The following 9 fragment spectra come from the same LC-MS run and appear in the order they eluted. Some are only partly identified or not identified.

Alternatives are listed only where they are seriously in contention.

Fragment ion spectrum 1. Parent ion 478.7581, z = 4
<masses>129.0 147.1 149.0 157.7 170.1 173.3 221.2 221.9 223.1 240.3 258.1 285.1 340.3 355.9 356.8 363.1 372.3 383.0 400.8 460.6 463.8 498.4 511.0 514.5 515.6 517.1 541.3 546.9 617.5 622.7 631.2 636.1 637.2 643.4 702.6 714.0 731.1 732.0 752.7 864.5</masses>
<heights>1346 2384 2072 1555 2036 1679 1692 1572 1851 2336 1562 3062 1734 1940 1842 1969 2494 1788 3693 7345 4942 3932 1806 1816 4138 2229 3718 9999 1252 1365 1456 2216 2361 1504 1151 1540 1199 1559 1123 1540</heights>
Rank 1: no confident match

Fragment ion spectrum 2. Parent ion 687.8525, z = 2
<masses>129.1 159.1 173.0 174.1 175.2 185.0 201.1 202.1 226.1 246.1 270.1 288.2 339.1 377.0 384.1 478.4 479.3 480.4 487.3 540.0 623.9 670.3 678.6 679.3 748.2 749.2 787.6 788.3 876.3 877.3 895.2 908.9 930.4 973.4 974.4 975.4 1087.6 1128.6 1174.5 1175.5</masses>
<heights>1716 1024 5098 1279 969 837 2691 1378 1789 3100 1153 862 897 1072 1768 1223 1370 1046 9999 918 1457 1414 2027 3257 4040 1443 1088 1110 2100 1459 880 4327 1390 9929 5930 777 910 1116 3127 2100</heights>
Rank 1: SISNPQGSNLRTT
Estimated probability: 0.95
Other contenders: none
Calculated mass: 1373.6899 Da
Annotated peaks: 377.0: y(3) +RTT, 748.2: y(7), 876.3: y(8) +Q, 973.4: y(9) +P, 487.3: y(9)++, 1087.6: y(10) +N, 1174.5: y(11) +S, 201.1: b(2) +SI, 288.2: b(3) +S, 270.1: b(3)-H2O, 384.1: b(4)-H2O, 173.0: a(2), 679.3: precursor-H2O++, 749.2: y(7) M+1, 877.3: y(8) M+1, 974.4: y(9) M+1, 1175.5: y(11) M+1

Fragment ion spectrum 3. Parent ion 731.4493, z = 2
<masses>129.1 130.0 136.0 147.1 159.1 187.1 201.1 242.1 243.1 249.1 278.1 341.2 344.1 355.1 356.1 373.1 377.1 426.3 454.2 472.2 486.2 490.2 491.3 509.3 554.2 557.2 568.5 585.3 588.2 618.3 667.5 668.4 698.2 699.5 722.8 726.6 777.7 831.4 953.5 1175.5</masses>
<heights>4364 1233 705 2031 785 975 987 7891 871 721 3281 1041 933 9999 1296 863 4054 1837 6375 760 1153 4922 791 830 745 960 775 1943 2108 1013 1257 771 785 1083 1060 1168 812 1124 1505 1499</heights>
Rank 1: unknown

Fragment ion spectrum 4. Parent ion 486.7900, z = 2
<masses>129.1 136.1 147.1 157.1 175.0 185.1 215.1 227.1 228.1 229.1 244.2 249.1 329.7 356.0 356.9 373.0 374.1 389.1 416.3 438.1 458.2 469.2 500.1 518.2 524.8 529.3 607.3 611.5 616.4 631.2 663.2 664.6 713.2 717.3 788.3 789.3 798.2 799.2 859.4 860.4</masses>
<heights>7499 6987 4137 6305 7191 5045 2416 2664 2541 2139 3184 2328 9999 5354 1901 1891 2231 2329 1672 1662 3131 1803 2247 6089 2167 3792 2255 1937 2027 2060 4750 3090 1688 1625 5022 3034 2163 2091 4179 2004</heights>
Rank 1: LAATENLIK
Estimated probability: 0.90
Other contenders: IADLVSNLK, probability 0.05
Calculated mass: 971.5651 Da; Protein match: Myb-binding protein 1A-like protein (mybbp1a.L, A0A1L8HGB4); Residues: 56-64
Annotated peaks for the first candidate: 147.1: y(1) +K, 373.0: y(3) +LI, 244.2: y(4)++ +N, 616.4: y(5) +E, 717.3: y(6) +T, 788.3: y(7) +A, 859.4: y(8) +A, 185.1: b(2) +LA, 713.2: b(7), 129.1: y(1)-H2O, 157.1: a(2), 789.3: y(7) M+1, 860.4: y(8) M+1

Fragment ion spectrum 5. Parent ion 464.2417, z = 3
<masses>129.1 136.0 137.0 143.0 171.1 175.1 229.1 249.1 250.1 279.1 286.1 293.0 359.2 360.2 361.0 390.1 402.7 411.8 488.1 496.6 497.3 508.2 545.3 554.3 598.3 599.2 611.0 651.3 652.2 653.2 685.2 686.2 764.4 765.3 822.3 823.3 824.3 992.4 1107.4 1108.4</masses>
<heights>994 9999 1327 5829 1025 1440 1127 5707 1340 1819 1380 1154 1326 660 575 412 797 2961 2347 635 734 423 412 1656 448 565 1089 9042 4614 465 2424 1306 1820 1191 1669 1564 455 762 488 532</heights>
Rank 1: AVIDGLHSRYPY
Estimated probability: 0.90
Other contenders: none
Calculated mass: 1389.7041 Da
Annotated peaks: 279.1: y(2) +PY, 598.3: y(4) +RY, 685.2: y(5) +S, 822.3: y(6) +H, 411.8: y(6)++, 992.4: y(8) +GL, 496.6: y(8)++, 1107.4: y(9) +D, 554.3: y(9)++, 611.0: y(10)++ +I, 171.1: b(2) +AV, 402.7: y(6)-H2O++, 545.3: y(9)-H2O++, 651.3: y(11)-H2O++, 143.0: a(2), 136.0: immonium Y, 686.2: y(5) M+1

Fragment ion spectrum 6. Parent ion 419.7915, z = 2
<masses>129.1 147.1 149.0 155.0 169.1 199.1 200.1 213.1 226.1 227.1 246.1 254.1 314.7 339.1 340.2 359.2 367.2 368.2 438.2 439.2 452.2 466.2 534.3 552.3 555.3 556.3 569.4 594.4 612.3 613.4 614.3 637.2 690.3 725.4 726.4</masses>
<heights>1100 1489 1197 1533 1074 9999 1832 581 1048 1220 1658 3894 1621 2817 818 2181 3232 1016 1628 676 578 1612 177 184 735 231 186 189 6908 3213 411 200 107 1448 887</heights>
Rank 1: LIGPVLVK
Estimated probability: 0.95
Other contenders: none
Calculated mass: 837.5688 Da
Annotated peaks: 147.1: y(1) +K, 246.1: y(2) +V, 359.2: y(3) +L, 555.3: y(5) +PV, 612.3: y(6) +G, 725.4: y(7) +I, 227.1: b(2) +LI, 129.1: y(1)-H2O, 199.1: a(2), 452.2: a(5), 556.3: y(5) M+1, 613.4: y(6) M+1, 726.4: y(7) M+1

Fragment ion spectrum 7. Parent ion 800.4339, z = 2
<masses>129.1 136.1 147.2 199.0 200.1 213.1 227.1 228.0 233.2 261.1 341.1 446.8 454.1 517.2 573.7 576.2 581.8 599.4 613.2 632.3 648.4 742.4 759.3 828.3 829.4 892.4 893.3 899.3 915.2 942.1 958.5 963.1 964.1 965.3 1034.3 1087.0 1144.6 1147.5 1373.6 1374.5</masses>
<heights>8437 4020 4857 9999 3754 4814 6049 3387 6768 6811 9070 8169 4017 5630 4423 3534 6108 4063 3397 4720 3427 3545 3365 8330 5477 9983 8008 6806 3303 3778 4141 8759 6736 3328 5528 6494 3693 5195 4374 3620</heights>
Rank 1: IIEGTEVVQEIQNK
Estimated probability: 0.85
Other contenders: none
Calculated mass: 1598.8516 Da
Annotated peaks: 147.2: y(1) +K, 261.1: y(2) +N, 759.3: y(6), 1373.6: y(12), 227.1: b(2) +II, 742.4: b(7), 129.1: y(1)-H2O, 199.0: a(2), 1374.5: y(12) M+1

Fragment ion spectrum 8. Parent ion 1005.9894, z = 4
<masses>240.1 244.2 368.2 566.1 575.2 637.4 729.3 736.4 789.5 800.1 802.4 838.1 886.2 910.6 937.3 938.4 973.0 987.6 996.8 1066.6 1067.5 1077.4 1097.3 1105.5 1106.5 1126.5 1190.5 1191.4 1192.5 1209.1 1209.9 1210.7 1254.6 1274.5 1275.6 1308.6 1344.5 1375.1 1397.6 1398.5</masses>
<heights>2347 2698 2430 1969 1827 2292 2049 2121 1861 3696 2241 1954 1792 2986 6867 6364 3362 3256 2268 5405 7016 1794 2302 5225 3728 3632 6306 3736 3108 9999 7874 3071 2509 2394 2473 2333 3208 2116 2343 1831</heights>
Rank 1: unassigned

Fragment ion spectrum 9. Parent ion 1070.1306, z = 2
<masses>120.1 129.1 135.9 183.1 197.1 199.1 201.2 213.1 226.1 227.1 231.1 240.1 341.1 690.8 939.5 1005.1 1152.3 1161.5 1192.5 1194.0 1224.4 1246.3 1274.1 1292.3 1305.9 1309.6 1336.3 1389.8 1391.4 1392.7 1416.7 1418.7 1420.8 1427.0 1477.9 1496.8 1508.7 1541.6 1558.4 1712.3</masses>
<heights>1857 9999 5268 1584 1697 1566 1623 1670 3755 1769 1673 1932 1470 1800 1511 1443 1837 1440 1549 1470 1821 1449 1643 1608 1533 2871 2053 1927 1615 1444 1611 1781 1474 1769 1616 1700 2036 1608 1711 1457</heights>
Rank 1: no reliable match

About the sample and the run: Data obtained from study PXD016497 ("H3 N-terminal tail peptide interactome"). The sample was taken from Xenopus laevis. Experimental condition: material: egg extract; extract: biotinylated H3.3 N-terminal tail peptide pull-down, streptavidin beads. enzyme=trypsin. Instrument: Orbitrap Fusion, HCD. Fragment masses are of low resolution, good to about 0.5 m/z.